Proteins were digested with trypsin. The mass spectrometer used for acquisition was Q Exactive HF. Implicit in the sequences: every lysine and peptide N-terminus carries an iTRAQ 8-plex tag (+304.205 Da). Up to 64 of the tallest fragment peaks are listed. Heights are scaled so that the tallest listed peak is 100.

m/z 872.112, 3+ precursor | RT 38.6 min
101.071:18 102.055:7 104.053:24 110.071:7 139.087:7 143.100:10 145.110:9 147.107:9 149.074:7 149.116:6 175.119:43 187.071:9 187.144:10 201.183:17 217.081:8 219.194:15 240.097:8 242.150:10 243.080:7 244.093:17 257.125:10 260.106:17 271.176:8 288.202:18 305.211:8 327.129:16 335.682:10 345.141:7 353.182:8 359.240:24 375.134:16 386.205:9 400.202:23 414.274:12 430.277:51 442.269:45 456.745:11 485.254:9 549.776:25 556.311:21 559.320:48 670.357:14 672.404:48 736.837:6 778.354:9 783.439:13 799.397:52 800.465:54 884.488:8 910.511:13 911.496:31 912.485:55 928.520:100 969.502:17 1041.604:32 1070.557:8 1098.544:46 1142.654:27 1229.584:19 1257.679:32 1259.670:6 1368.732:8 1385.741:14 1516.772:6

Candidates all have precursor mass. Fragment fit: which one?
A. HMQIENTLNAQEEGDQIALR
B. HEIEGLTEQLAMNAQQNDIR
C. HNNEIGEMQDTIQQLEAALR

The answer is C. Per candidate, the matched b and y ions number 5 for A, 3 for B and 27 for C.

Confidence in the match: 99%
Peak assignments: immonium Q 101.07 | immonium E 102.06 | immonium M 104.05 | immonium H 110.07 | y_1 175.12 | internal-GE 187.07 | internal-DT 217.08 | internal-IQ 242.15 | internal-NE 244.09 | internal-QQ 257.13 | internal-MQ 260.11 | y_2-NH3 271.18 | y_2 288.20 | tag ion 305.21 | internal-QDT-H2O 327.13 | b_3 2+ 335.68 | internal-QDT 345.14 | y_3 359.24 | internal-MQD 375.13 | b_4 2+ 400.20 | a_1 414.27 | y_4 430.28 | b_1 442.27 | b_5 2+ 456.75 | b_6 2+ 485.25 | b_7 2+ 549.78 | b_2 556.31 | y_5 559.32 | b_3 670.36 | y_6 672.40 | b_10 2+ 736.84 | b_11-H2O 2+ 778.35 | y_7-NH3 783.44 | b_4 799.40 | y_7 800.47 | a_5 884.49 | y_8-H2O 910.51 | y_8-NH3 911.50 | b_5 912.49 | y_8 928.52 | b_6 969.50 | y_9 1041.60 | a_7 1070.56 | b_7 1098.54 | y_10 1142.65 | b_8 1229.58 | y_11 1257.68 | y_12 1385.74 | y_13 1516.77